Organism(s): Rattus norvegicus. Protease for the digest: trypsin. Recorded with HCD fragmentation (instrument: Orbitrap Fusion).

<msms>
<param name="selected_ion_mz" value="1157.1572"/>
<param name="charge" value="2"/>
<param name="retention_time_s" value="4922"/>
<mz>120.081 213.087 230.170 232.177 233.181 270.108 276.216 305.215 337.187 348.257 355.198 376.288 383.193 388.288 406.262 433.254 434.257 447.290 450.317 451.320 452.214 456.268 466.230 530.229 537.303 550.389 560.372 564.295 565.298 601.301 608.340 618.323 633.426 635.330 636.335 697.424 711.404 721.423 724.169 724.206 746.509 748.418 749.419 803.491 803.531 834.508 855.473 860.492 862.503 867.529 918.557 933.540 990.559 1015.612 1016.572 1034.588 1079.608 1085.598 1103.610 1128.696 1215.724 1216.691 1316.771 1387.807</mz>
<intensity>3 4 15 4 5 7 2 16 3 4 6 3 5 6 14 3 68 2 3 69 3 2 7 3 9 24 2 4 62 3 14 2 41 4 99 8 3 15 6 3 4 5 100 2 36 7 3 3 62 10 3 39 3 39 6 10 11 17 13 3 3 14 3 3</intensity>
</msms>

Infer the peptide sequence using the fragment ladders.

A precursor at m/z 1157.1572 with charge 2+ means a neutral mass of 2312.300 Da.

The y series is read from the C-terminus and starts from water plus a proton (19.018):
y1 451.320: +432.302 = K(+304.21)
y2 550.389: +99.069 = V
y3 697.424: +147.035 = M(+15.99)
y5 867.529: +170.105 = a gap that fits A + V, or G + L/I (order open)
y7 1079.608: +212.079 = a gap that fits D + P (order open)
End of the y ladder to MH+: 1233.70 = an open gap

b series | from N-terminus | start H+ (1.007):
b1 434.257: +433.250 = E with the terminal +304.21
b2 565.298: +131.041 = M
b3 636.335: +71.037 = A
b4 749.419: +113.084 = L/I
b5 862.503: +113.084 = L/I
b6 933.540: +71.037 = A
b7 1034.588: +101.048 = T

b 1034.588 plus y 1079.608 differs from the neutral mass plus two protons by 200.12 = a gap that fits L/I + S, or T + V (order open)

What the steps support is [TMTpro]-EMALLAT<gap 200.12><gap 212.079><gap 170.105>M[Oxidation]VK[TMTpro]; they leave the rest open. L is written for L/I.

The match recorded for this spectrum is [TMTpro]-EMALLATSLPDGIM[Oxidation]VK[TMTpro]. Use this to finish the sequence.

200.12: SL, 200.116 by calculation
212.079: PD, 212.080 by calculation
170.105: GI, 170.106 by calculation
Whole peptide: calculated 2312.298 Da, measured 2312.300.

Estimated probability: 99%
Matched peaks: PD internal at 213.087; PDG internal at 270.108; intact tag at 305.215; LPDG internal at 383.193; a1 at 406.262; b1 at 434.257; y1 at 451.320; PDGIM[Oxidation] internal at 530.229; a2 at 537.303; y2 at 550.389; b2 at 565.298; a3 at 608.340; b3-H2O at 618.323; y3-CH4SO at 633.426; b3 at 636.335; y3 at 697.424; a4 at 721.423; y4-CH4SO at 746.509; b4 at 749.419; y5-CH4SO at 803.531; a5 at 834.508; b5 at 862.503; y5 at 867.529; y6-CH4SO at 918.557; b6 at 933.540; y7-CH4SO at 1015.612; b7-H2O at 1016.572; b7 at 1034.588; y7 at 1079.608; b8-H2O at 1103.610; y8-CH4SO at 1128.696; y9-CH4SO at 1215.724; b9-H2O at 1216.691; y10-CH4SO at 1316.771; y11-CH4SO at 1387.807